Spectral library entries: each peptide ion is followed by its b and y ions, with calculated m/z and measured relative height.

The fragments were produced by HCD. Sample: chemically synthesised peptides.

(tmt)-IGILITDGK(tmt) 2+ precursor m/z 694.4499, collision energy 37
[
343.254 37 b(1)
376.276 9 y(1)
400.276 37 b(2)
433.297 100 y(2)
513.360 48 b(3)
548.324 15 y(3)
626.444 43 b(4)
649.372 37 y(4)
739.528 20 b(5)
762.456 24 y(5)
840.576 5 b(6)
875.540 22 y(6)
955.603 25 b(7)
988.624 4 y(7)
1012.624 2 b(8)
1045.646 24 y(8)
]

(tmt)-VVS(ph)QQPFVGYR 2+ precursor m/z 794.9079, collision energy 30
[
175.119 43 y(1)
329.239 100 b(1)
338.182 7 y(2)
395.204 23 y(3)
428.307 43 b(2)
494.272 9 y(4)
738.393 86 y(6)
851.423 24 b(5)
866.452 19 y(7)
994.510 30 y(8)
]

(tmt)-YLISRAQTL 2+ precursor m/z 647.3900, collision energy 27
[
132.102 4 y(1)
233.150 52 y(2)
361.208 8 y(3)
393.234 91 b(1)
431.771 48 b(5)++
467.290 16 b(6)++
506.318 48 b(2)
531.319 57 b(7)++
581.843 100 b(8)++
619.402 56 b(3)
675.378 36 y(6)
706.434 11 b(4)
788.462 39 y(7)
901.547 50 y(8)
]

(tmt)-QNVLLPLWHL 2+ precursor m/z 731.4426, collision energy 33
[
269.161 80 y(2)
358.229 4 b(1)
455.240 18 y(3)
472.272 5 b(2)
571.340 16 b(3)
665.377 21 y(5)
665.895 20 b(9)++
684.424 38 b(4)
797.508 100 b(5)
894.561 7 b(6)
1007.645 54 b(7)
1193.724 26 b(8)
]

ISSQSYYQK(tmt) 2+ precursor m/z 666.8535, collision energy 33
[
201.123 21 b(2)
376.276 59 y(1)
416.214 4 b(4)
503.246 4 b(5)
504.334 69 y(2)
566.795 2 y(7)++
667.398 100 y(3)
830.461 51 y(4)
917.493 60 y(5)
1045.552 5 y(6)
1132.584 5 y(7)
1219.616 3 y(8)
]